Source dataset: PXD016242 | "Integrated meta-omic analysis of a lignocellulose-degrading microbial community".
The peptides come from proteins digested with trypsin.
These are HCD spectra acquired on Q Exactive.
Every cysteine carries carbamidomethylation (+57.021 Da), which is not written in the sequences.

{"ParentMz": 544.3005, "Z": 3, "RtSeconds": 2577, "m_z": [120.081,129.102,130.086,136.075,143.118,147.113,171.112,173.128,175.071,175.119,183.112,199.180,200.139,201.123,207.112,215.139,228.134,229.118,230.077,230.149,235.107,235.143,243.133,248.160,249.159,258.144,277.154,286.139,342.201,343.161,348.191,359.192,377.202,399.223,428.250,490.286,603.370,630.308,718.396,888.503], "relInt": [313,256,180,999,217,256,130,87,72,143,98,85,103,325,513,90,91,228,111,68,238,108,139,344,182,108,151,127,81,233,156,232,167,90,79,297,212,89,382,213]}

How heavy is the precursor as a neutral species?
1629.880 Da, i.e. (m/z − 1.00728) × 3.

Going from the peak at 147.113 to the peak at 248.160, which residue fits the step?
They sit 101.047 apart, and that matches threonine (T) (residue mass 101.048).

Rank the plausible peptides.
LDNISSLGLDIIETK
Probability: 0.99
Other contenders: n/a

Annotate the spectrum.
y_6	718.396
y_2	248.160
a_2	201.123
y_4	490.286
y_1-H2O	129.102
y_1	147.113
b_3	343.161
y_3-H2O	359.192
b_2	229.118
int. LG-CO	143.118
y_8	888.503
y_5	603.370
y_1-NH3	130.086
y_3	377.202
int. IE	243.133
int. LG	171.112
int. GLD	286.139
int. DN	230.077
int. SLG	258.144
int. NI-CO	200.139
int. NI	228.134
int. LGLD	399.223
int. IE-CO	215.139
b_6	630.308
int. LDI	342.201
int. SS	175.071
y_2-H2O	230.149

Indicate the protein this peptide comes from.
Single cache domain-containing protein (Cthe_3062, A3DJX9, Acetivibrio thermocellus), residues 46 to 60.